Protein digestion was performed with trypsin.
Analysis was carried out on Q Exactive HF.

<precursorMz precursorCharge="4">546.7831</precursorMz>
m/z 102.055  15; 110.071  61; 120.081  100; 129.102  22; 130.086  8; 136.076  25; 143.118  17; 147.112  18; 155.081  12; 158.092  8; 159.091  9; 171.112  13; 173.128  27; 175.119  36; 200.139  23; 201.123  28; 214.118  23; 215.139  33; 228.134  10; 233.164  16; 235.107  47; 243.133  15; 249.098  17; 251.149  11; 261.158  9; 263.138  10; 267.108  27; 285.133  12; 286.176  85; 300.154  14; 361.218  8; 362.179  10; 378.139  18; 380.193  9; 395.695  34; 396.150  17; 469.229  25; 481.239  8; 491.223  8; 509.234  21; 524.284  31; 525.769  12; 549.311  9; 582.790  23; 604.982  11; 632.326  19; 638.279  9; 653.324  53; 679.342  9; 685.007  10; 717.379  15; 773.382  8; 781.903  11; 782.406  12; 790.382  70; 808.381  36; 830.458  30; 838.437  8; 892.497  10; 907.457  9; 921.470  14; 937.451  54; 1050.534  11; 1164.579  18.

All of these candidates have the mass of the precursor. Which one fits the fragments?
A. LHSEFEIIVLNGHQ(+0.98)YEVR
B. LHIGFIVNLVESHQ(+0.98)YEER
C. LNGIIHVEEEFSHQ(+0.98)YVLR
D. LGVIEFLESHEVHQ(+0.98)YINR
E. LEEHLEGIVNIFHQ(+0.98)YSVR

Answer: E
Series b and y, matched ions: 3 for A, 2 for B, 4 for C, 2 for D and 21 for E.

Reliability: high
Annotated peaks: 102.06 = imm(E); 110.07 = imm(H); 120.08 = imm(F); 136.08 = imm(Y); 143.12 = internal GI-CO; 158.09 = y1-NH3; 171.11 = internal GI; 175.12 = y1; 200.14 = internal NI-CO; 214.12 = internal VN; 215.14 = a2; 228.13 = internal NI; 233.16 = internal IF-CO; 243.13 = b2; 249.10 = internal EH-H2O; 251.15 = internal HL; 261.16 = internal IF; 267.11 = internal EH; 285.13 = internal FH; 300.15 = internal LEG; 361.22 = y3; 362.18 = internal EHL-H2O; 378.14 = internal EEH-H2O; 380.19 = internal EHL; 395.70 = y6 2+; 396.15 = internal EEH; 469.23 = y7 2+; 481.24 = a4; 491.22 = b4-H2O; 509.23 = b4; 524.28 = y4; 525.77 = y8 2+; 582.79 = y9 2+; 604.98 = y15 3+; 632.33 = y10 2+; 653.32 = y5; 717.38 = y12 2+; 773.38 = y13-NH3 2+; 781.90 = y13 2+; 782.41 = y13 2+ isotope; 790.38 = y6; 808.38 = b7; 838.44 = y14 2+; 921.47 = b8; 937.45 = y7; 1050.53 = y8; 1164.58 = y9